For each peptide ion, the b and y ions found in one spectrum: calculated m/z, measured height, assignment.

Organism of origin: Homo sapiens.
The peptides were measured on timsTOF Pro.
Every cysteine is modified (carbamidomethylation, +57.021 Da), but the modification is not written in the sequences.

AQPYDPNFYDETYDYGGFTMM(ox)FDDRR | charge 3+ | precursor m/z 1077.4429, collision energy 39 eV
331.220=90 <y2>
460.219=56 <b4>
561.274=86 <y4>
575.246=58 <b5>
756.324=100 <y12++>
786.342=22 <b7>
933.410=67 <b8>
986.418=23 <y7>
1328.541=83 <y21++>
1386.055=76 <y22++>
1516.113=52 <y24++>

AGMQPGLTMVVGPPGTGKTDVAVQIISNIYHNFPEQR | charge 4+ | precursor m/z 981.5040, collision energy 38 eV
260.106=100 <b3>
388.165=48 <b4>
432.220=64 <y3>
655.323=59 <b7>
790.384=42 <y6>
927.443=28 <y7>
929.484=73 <y15++>
986.480=59 <b10>
1090.506=8 <y8>
1142.570=27 <b12>
1391.220=62 <y25++>
1469.265=49 <y27++>
1518.799=69 <y28++>

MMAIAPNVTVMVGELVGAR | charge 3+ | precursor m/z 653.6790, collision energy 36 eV
263.088=71 <b2>
334.125=47 <b3>
402.246=44 <y4>
447.209=99 <b4>
515.330=57 <y5>
518.247=100 <b5>
644.373=61 <y6>
701.394=94 <y7>
729.342=59 <b7>
800.462=80 <y8>
813.456=26 <y16++>
828.411=64 <b8>
914.495=13 <y18++>
929.458=25 <b9>
931.503=35 <y9>
1028.527=51 <b10>
1030.571=58 <y10>
1131.619=53 <y11>
1159.567=31 <b11>

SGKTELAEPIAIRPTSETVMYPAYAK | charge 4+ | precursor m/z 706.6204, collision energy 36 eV
381.213=47 <y3>
408.709=72 <b8++>
452.250=57 <y4>
457.235=65 <b9++>
503.246=42 <b5>
549.295=100 <b11++>
549.303=78 <y5>
616.330=65 <b6>
687.367=63 <b7>
712.366=87 <y6>
816.410=54 <b8>
843.407=40 <y7>
863.945=41 <y15++>
890.976=47 <b17++>
899.464=82 <y16++>
941.499=31 <b18++>
956.006=24 <y17++>
991.034=44 <b19++>
1004.532=82 <y18++>
1056.554=15 <b20++>

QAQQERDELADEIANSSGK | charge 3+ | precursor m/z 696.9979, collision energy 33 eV
291.166=45 <y3>
378.198=45 <y4>
492.241=88 <y5>
549.762=69 <b9++>
563.278=100 <y6>
585.281=70 <b10++>
642.794=51 <b11++>
676.362=55 <y7>
752.866=61 <y14++>
805.405=65 <y8>
881.416=40 <y16++>
920.432=74 <y9>
945.445=53 <y17++>
971.940=36 <b18++>
980.964=60 <y18++>
985.433=23 <b8>
991.469=49 <y10>
1098.517=26 <b9>

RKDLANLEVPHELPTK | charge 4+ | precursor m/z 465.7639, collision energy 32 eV
345.213=32 <y3>
349.701=100 <b6++>
400.230=66 <b3>
513.314=50 <b4>
587.340=53 <y5>
698.394=34 <b6>
724.399=32 <y6>
821.452=44 <y7>
1049.563=18 <y9>